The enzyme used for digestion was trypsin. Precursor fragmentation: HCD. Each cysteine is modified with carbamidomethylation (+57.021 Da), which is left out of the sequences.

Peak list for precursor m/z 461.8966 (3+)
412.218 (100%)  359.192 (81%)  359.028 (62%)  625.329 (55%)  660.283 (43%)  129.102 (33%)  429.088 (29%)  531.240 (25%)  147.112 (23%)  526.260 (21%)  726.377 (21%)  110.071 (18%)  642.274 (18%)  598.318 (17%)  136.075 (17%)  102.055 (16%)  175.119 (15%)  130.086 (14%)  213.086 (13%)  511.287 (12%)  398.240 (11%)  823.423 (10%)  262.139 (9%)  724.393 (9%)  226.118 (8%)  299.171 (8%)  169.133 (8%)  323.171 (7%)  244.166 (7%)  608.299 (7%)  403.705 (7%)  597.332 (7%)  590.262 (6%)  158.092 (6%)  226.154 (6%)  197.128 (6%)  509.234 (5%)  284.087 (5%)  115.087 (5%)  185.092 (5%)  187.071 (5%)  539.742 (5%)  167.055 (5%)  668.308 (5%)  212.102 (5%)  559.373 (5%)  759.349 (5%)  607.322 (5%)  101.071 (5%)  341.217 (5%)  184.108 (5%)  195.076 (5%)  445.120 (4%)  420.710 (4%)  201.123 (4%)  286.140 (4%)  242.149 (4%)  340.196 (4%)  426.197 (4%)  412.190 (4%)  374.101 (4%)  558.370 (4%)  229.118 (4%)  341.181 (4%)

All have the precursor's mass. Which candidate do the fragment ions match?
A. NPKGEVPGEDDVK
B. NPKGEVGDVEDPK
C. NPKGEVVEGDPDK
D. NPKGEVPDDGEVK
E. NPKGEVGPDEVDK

Choice C (NPKGEVVEGDPDK). Per candidate, the matched b and y ions number 6 for A, 8 for B, 11 for C, 6 for D and 7 for E.

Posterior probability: 0.99
Ion assignments: Imm-E 102.06, y1-H2O 129.10, y1-NH3 130.09, y1 147.11, a2 184.11, int. DP-CO 185.09, int. GE 187.07, b2-NH3 195.08, int. EV-CO 201.12, b2 212.10, int. DP 213.09, int. PK 226.15, int. EV 229.12, y2 262.14, int. GEV 286.14, b3-NH3 323.17, b3 340.20, y3-H2O 341.18, y3 359.19, int. PKGE 412.22, y8-H2O++ 420.71, b5-NH3 509.23, int. PKGEV 511.29, b5 526.26, y5 531.24, a6 597.33, b6-H2O 607.32, b6-NH3 608.30, b6 625.33, y6-H2O 642.27, y6 660.28, b7 724.39, y7 759.35